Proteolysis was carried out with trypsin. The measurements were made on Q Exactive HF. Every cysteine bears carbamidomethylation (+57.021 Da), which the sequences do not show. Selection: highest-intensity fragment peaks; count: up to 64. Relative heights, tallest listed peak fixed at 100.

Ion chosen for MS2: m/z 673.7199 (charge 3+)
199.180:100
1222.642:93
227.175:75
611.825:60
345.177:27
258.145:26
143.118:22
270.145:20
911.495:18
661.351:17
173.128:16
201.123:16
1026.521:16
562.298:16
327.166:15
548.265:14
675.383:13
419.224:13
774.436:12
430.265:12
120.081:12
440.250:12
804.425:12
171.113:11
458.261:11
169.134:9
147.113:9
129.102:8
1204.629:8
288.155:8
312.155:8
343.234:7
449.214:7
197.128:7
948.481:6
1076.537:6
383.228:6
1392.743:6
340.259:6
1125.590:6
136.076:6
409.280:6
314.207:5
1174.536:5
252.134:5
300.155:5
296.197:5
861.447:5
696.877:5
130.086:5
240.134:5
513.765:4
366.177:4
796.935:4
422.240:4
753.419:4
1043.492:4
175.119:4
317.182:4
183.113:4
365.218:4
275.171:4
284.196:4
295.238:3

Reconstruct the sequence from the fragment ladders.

The precursor m/z of 673.7199 at charge 3+ translates to a neutral mass of 2018.138 Da.

y series | from C-terminus | start H2O + H+ (19.018):
y1 147.113: +128.095 = K
y2 275.171: +128.058 = Q
y4 419.224: +144.053 = possibly G + S
y5 548.265: +129.041 = E
y6 661.351: +113.086 = L/I
y7 774.436: +113.085 = L/I
y8 911.495: +137.059 = H
y9 1026.521: +115.026 = tentatively D
y10 1125.590: +99.069 = V
y11 1222.642: +97.052 = P
y13 1392.743: +170.101 = possibly A + V, or G + L/I
Last y ion to whole peptide (MH+): 626.40 = a gap that this step does not resolve

Reading the b ions from the N-terminus, with a proton (1.007) as the start:
b2 227.175: +226.168 = tentatively L/I + L/I
b3 340.259: +113.084 = L/I

Given the precursor mass, the b ion at 340.259 and the y ion at 1392.743 break bonds that are 287.15 apart: possibly M + R

Combined: (226.168 Da)L(287.15 Da)(170.101 Da)PV(115.026 Da)HLLE(144.053 Da)QK. These steps give only the mass of each gap. Read L as L or I.

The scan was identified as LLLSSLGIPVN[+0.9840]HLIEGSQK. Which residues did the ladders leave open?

226.168: LL, 226.168 by calculation
287.15: SSL, 287.148 by calculation
170.101: GI, 170.106 by calculation
115.026: N[+0.9840], 115.027 by calculation
144.053: GS, 144.053 by calculation
Peptide mass: 2018.141 Da (calculated).

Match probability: 0.99
Ion assignments:
147.113: y1
275.171: y2
419.224: y4
548.265: y5
661.351: y6
774.436: y7
911.495: y8
1026.521: y9
513.765: y9²⁺
1125.590: y10
1222.642: y11
611.825: y11²⁺
1392.743: y13
696.877: y13²⁺
753.419: y14²⁺
796.935: y15²⁺
227.175: b2
340.259: b3
129.102: y1-H2O
130.086: y1-NH3
258.145: y2-NH3
345.177: y3-NH3
1204.629: y11-H2O
409.280: b4-H2O
199.180: a2
143.118: internal LG-CO
169.134: internal PV-CO
171.113: internal LG
173.128: internal LS-CO
183.113: internal LS-H2O
197.128: internal PV
201.123: internal LS
270.145: internal LSS-H2O
284.196: internal LGI
288.155: internal LSS
296.197: internal LLS-H2O
300.155: internal IEG
312.155: internal PVN[+0.9840]
314.207: internal LLS
366.177: internal N[+0.9840]HL
449.214: internal PVN[+0.9840]H
562.298: internal PVN[+0.9840]HL
675.383: internal PVN[+0.9840]HLI